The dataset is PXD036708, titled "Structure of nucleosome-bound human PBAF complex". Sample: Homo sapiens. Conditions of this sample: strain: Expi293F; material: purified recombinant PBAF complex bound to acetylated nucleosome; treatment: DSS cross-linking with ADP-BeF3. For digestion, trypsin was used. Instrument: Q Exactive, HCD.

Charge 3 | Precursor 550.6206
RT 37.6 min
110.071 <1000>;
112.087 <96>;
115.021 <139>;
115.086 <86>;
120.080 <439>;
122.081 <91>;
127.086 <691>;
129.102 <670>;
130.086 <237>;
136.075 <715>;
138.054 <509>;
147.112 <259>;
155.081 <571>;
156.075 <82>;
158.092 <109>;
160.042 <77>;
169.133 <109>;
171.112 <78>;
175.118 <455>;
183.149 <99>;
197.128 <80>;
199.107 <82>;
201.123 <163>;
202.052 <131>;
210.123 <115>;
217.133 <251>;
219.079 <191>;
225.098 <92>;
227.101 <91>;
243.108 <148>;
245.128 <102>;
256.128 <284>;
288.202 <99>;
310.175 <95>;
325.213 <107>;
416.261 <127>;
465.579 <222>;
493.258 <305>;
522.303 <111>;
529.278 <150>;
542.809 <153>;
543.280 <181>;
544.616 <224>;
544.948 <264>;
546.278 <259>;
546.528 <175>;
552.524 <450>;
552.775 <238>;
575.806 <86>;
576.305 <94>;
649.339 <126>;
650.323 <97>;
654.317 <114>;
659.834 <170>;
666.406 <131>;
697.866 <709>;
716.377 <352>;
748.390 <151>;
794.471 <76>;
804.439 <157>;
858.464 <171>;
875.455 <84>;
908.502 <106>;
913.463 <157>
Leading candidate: GPTPFNQNQLHQLR
Match confidence: very strong
Error: -2.1 ppm | Bond coverage: 9 of 13 | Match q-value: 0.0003 | Organism: Homo sapiens
Fragment matches: 110.07 immonium H | 112.09 immonium R-NH3 | 120.08 immonium F | 127.09 a2+ | 155.08 b2+ | 158.09 y1-NH3+ | 175.12 y1+ | 256.13 b3+ | 288.20 y2+ | 416.26 y3+ | 465.58 y11+++ | 544.62 precursor-H2O+++ | 544.95 precursor-NH3+++ | 575.81 y9++ | 576.31 y9++ M+1 | 649.34 y10++ | 666.41 y5+ | 697.87 y11++ | 748.39 y12++ | 908.50 y7+